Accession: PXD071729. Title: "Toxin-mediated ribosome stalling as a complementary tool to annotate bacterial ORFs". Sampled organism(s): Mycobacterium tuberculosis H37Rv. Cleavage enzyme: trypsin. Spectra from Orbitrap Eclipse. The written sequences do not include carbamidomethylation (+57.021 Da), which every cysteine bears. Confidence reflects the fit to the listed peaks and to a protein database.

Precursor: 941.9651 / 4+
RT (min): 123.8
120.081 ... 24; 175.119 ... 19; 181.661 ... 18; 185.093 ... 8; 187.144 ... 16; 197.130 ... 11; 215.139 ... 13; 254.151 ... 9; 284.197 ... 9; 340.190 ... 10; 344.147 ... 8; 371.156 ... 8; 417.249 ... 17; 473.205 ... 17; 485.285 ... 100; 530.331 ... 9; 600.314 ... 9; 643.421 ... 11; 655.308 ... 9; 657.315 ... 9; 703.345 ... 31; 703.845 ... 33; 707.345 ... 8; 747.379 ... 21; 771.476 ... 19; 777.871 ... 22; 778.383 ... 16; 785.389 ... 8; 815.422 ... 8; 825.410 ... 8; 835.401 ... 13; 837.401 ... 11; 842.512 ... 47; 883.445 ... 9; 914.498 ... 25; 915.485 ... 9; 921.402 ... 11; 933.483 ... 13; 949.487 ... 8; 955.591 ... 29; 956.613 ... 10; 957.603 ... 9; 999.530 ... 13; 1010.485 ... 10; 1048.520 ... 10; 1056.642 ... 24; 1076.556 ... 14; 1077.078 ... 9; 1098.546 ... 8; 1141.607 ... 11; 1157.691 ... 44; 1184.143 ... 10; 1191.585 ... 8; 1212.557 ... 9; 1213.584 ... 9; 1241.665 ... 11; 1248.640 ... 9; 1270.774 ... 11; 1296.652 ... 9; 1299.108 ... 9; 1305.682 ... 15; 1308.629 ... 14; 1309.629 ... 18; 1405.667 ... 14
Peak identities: {"485.29": "y4", "703.85": "y12++ M+1", "703.35": "y12++", "914.50": "b9", "120.08": "imm F", "747.38": "y6", "175.12": "y1", "1309.63": "y11 M+1", "473.21": "internal-PPYD", "1308.63": "y11", "1405.67": "y12", "933.48": "y8", "1048.52": "y9", "340.19": "internal-PEL", "915.49": "y8-H2O", "284.20": "internal-LGL", "600.31": "y5", "371.16": "internal-PSGE", "344.15": "internal-LDD", "815.42": "b8"}
Putative peptide: AFGISPELVPSGEQSSLGLLDDFPPYDSVFDPVNR
How sure: fairly high
Other candidates: none
Theoretical neutral mass: 3763.8257 Da | Mass error: +1.5 ppm | Share of listed intensity explained: 40% | Bond coverage: 10 of 34 | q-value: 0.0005 | Species: Mycobacterium tuberculosis
Likely also present: LTGADSGAGRLPEAEEITTLAQLLLER, charge 3, m/z 942.17; its peaks: b2 215.14, y3 417.25, y4 530.33, y6 771.48, y7 842.51, y8 955.59, b11 999.53, y9 1056.64, y10 1157.69, y11 1270.77, b14 1296.65